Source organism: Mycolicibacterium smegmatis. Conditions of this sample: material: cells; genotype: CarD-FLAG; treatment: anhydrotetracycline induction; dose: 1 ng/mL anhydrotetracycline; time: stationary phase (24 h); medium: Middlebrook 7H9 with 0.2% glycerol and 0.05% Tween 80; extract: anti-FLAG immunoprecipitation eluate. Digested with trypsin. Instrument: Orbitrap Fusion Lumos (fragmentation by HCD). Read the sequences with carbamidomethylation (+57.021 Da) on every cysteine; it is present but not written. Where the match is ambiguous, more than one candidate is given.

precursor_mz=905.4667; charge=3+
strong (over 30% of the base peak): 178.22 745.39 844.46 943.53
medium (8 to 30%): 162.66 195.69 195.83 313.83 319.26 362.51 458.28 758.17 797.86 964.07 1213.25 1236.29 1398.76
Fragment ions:
m/z 745.39: y7
m/z 844.46: y8
m/z 943.53: y9
m/z 1398.76: y14
Peptide call: STADELVETAEGLGGLDIVVNNAGITR
Estimated confidence: 60%
Other contenders: anything else (40%)